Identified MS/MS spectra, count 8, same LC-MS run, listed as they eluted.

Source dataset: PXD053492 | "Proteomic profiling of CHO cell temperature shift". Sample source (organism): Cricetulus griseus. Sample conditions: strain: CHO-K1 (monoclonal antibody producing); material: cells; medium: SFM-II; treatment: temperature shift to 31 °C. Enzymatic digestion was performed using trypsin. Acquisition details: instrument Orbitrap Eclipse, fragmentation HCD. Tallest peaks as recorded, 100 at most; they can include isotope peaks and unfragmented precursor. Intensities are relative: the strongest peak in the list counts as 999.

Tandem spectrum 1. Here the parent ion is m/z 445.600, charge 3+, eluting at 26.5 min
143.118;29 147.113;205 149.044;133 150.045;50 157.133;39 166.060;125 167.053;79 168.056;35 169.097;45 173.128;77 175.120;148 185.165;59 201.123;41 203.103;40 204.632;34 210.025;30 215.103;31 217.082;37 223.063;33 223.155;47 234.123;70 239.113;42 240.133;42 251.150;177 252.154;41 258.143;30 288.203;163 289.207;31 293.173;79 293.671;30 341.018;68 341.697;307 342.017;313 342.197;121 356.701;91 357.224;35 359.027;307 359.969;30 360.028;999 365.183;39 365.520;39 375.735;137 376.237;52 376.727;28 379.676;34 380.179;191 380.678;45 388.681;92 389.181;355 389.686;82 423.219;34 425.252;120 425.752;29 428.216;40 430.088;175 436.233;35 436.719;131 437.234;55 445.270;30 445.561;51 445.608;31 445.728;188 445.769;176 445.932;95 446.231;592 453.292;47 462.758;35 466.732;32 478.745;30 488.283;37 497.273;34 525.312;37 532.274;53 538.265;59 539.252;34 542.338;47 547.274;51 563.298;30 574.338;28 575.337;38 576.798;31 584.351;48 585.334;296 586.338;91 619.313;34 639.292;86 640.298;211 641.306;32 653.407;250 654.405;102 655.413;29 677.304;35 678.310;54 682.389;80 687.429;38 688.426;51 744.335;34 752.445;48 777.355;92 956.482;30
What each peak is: 173.13 (a2), 175.12 (y1), 201.12 (b2), 293.17 (y5++), 293.67 (y5++ isotope), 341.70 (y6++), 342.20 (y6++ isotope), 357.22 (b3), 375.74 (b7++), 376.24 (b7++ isotope), 488.28 (y4), 525.31 (b5), 585.33 (y5), 586.34 (y5 isotope), 653.41 (b6), 654.41 (b6 isotope), 655.41 (b6 2nd isotope), 682.39 (y6)
Possible identities:
1. TVRPAKPPVVDR | 99%

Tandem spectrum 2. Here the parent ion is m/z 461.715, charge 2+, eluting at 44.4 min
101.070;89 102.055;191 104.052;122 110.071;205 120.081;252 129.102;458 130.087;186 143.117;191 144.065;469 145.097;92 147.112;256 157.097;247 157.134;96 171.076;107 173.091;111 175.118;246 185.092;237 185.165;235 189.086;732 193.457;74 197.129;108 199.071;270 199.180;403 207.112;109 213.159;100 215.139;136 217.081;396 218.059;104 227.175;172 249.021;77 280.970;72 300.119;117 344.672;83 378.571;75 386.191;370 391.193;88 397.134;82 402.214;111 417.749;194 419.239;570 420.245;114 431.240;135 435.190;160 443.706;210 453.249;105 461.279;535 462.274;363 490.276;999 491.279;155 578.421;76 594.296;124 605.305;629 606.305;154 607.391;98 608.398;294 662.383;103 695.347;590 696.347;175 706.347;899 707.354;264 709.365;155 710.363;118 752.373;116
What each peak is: 120.08 (immonium F), 175.12 (y1), 189.09 (a2), 199.07 (b2-H2O), 217.08 (b2), 300.12 (b3-H2O), 344.67 (y6-H2O++), 402.21 (y3-NH3), 419.24 (y3), 420.25 (y3 isotope), 490.28 (y4), 491.28 (y4 isotope), 605.31 (y5), 606.31 (y5 isotope), 706.35 (y6), 707.35 (y6 isotope)
Possible identities:
1. DTTDAPFR | 99%

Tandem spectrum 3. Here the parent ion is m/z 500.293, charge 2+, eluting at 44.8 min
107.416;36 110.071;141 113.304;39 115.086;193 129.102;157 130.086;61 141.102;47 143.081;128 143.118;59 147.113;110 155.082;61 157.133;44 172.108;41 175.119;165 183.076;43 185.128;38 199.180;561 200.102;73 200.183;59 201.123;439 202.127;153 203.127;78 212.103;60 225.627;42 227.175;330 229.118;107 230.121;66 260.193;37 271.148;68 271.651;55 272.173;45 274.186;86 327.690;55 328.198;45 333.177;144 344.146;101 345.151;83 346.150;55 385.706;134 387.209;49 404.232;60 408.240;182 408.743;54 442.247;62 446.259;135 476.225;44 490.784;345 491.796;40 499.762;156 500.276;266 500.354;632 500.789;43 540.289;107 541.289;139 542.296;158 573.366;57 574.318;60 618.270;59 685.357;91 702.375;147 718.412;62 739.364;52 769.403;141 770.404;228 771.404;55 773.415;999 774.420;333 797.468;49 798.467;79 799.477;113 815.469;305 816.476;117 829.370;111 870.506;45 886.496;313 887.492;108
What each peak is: 129.10 (y1-H2O), 130.09 (y1-NH3), 147.11 (y1), 199.18 (a2), 200.18 (a2 isotope), 227.18 (b2), 333.18 (y3), 387.21 (y7++), 446.26 (y4), 574.32 (y5), 685.36 (y6-NH3), 702.38 (y6), 773.42 (y7), 774.42 (y7 isotope), 886.50 (y8), 887.49 (y8 isotope)
Possible identities:
1. ILAQQLGEK | 99%

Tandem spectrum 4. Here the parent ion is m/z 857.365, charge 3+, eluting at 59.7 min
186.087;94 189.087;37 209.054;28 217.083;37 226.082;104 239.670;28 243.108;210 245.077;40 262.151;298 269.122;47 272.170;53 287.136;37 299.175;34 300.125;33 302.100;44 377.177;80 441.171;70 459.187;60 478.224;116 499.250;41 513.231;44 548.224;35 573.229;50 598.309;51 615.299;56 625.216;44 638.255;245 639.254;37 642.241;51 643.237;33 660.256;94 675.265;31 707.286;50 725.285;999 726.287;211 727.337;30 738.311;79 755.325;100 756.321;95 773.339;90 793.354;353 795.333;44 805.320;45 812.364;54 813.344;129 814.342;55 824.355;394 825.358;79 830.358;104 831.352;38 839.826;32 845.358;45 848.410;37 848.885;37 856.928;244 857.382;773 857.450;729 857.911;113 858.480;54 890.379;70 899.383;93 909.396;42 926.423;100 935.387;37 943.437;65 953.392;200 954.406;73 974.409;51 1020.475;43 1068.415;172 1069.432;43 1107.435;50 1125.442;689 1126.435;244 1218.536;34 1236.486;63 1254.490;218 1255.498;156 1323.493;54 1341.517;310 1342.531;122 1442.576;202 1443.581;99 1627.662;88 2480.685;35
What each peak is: 186.09 (internal GQ), 189.09 (internal TS), 217.08 (internal SE), 226.08 (b2-NH3), 243.11 (b2), 245.08 (internal DE), 262.15 (y2), 269.12 (internal GQT-H2O), 287.14 (internal GQT), 302.10 (internal EGD), 377.18 (y3), 441.17 (b4-H2O), 459.19 (b4), 478.22 (y4), 573.23 (b5), 638.26 (y5), 639.25 (y5 isotope), 642.24 (b6-H2O), 660.26 (b6), 707.29 (y6-H2O), 725.29 (y6), 726.29 (y6 isotope), 755.33 (b7-H2O), 773.34 (b7), 805.32 (y15-H2O++), 812.36 (b8-H2O), 813.34 (b8-NH3), 814.34 (b8-NH3 isotope), 824.36 (y7), 825.36 (y7 isotope), 830.36 (b8), 890.38 (y17-H2O++), 899.38 (y17++), 926.42 (b9-NH3), 935.39 (y8-H2O), 943.44 (b9), 953.39 (y8), 1068.42 (y9), 1107.44 (y10-H2O), 1125.44 (y10), 1236.49 (y11-H2O), 1254.49 (y11), 1255.50 (y11 isotope), 1323.49 (y12-H2O), 1341.52 (y12), 1342.53 (y12 isotope), 1442.58 (y13), 1443.58 (y13 isotope), 1627.66 (y15)
Possible identities:
1. NQSENSIGLGQTSEGDEVSC(cam)TDSR | 99%

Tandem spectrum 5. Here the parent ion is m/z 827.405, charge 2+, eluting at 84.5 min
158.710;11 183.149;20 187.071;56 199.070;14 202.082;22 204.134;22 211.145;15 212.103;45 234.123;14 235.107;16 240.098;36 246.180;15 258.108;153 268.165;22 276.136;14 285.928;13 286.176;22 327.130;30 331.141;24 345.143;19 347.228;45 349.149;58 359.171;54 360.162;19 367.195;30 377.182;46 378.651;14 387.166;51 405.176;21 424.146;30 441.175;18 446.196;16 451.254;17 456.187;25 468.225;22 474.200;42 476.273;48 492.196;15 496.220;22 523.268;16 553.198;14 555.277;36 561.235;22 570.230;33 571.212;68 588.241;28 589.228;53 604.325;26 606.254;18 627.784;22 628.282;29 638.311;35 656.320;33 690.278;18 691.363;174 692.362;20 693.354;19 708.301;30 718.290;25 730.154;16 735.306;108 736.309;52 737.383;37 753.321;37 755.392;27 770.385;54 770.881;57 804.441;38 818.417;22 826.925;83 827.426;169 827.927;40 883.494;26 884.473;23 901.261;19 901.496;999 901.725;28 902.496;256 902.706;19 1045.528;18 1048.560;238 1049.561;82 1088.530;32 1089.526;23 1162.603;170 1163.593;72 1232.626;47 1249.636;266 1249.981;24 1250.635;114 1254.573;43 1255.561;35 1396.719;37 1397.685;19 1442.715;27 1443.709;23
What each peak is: 183.15 (internal PI-CO), 187.07 (b2), 202.08 (internal SN), 211.15 (internal PI), 235.11 (internal FS), 240.10 (b3-H2O), 246.18 (y2), 258.11 (b3), 331.14 (internal FSN-H2O), 347.23 (y3), 349.15 (internal FSN), 359.17 (internal NFP), 377.18 (a4), 387.17 (b4-H2O), 405.18 (b4), 451.25 (y8++), 474.20 (b5-H2O), 476.27 (y4), 496.22 (internal FSNF), 555.28 (internal PISQE), 588.24 (b6-H2O), 589.23 (b6-NH3), 604.33 (y5), 606.25 (b6), 656.32 (internal PISQET), 691.36 (y6), 692.36 (y6 isotope), 735.31 (b7-H2O), 736.31 (b7-H2O isotope), 753.32 (b7), 804.44 (y7), 818.42 (prec-H2O++), 883.49 (y8-H2O), 884.47 (y8-NH3), 901.50 (y8), 902.50 (y8 isotope), 1048.56 (y9), 1049.56 (y9 isotope), 1162.60 (y10), 1232.63 (y11-NH3), 1249.64 (y11), 1250.64 (y11 isotope), 1396.72 (y12)
Possible identities:
1. EGAFSNFPISQETVK | 99%

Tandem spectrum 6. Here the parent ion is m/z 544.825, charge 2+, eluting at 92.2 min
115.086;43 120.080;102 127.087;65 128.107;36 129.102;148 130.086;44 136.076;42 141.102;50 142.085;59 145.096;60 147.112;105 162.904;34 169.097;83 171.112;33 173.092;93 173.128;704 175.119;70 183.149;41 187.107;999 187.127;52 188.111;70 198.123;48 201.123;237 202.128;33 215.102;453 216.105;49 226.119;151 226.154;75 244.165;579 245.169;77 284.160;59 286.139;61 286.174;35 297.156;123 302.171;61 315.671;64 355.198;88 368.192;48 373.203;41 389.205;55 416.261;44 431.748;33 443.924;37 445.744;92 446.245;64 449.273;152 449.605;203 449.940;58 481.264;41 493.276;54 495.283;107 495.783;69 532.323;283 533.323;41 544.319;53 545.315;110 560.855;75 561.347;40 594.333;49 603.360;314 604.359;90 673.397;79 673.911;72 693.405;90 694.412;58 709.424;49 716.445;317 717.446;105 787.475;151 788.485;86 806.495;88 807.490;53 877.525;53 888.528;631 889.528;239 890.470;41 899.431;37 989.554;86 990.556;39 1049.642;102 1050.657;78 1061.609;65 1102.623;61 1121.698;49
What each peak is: 120.08 (immonium F), 173.13 (a2), 175.12 (y1), 201.12 (b2), 202.13 (b2 isotope), 284.16 (b3-H2O), 286.17 (internal TAL), 302.17 (b3), 355.20 (b4-H2O), 373.20 (b4), 532.32 (y4), 533.32 (y4 isotope), 603.36 (y5), 604.36 (y5 isotope), 716.45 (y6), 717.45 (y6 isotope), 787.48 (y7), 788.49 (y7 isotope), 888.53 (y8), 889.53 (y8 isotope)
Possible identities:
1. TVTALAPFLR | 99%

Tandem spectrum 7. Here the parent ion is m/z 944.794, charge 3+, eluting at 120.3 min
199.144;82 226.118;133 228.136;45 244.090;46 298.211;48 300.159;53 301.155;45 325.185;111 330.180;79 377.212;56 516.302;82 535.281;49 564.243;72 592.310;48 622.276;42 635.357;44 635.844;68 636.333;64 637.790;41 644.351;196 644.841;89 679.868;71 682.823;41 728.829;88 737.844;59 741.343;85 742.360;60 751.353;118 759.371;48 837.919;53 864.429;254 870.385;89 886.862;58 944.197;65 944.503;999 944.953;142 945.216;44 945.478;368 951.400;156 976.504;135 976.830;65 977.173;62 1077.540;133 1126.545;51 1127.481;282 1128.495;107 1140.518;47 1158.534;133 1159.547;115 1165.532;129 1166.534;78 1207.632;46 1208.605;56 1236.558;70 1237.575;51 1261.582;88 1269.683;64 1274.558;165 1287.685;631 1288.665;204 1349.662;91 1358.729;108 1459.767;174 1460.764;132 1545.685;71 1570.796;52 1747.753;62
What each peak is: 325.19 (internal PLN), 535.28 (y5), 635.84 (y12-NH3++), 636.33 (y6), 644.35 (y12++), 679.87 (y13++), 741.34 (b8), 751.35 (y7), 864.43 (y8), 870.39 (b9), 1077.54 (y10), 1127.48 (b11), 1269.68 (y12-H2O), 1274.56 (b12), 1287.69 (y12), 1358.73 (y13), 1459.77 (y14), 1460.76 (y14 isotope), 1545.69 (b15)
Possible identities:
1. LPDASAGEEEQFVTAPLNVLDTSSSVR | 90%

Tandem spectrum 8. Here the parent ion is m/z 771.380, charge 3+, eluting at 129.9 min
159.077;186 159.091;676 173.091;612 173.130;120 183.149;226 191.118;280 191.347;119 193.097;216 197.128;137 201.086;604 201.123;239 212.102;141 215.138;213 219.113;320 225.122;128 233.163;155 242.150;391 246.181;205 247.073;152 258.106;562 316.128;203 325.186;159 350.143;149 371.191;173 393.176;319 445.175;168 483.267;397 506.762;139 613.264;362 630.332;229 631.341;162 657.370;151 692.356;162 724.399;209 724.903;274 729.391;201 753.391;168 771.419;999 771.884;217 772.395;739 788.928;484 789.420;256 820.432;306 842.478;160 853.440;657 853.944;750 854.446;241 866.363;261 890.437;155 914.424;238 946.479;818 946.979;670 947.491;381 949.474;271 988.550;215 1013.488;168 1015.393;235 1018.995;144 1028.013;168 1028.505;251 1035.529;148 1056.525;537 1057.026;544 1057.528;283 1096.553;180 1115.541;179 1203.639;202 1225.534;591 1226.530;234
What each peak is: 159.09 (immonium W), 173.09 (a2), 173.13 (y3++), 201.09 (b2), 246.18 (y2), 258.11 (b3), 724.40 (y12++), 724.90 (y12++ isotope), 788.93 (y13++), 853.44 (y14++), 853.94 (y14++ isotope), 854.45 (y14++ 2nd isotope), 946.48 (y15++), 946.98 (y15++ isotope), 1019.00 (y16-H2O++), 1028.01 (y16++), 1056.53 (y17++), 1057.03 (y17++ isotope), 1057.53 (y17++ 2nd isotope)
Possible identities:
1. AEGYWEELMDTFRPEIVVK | 90%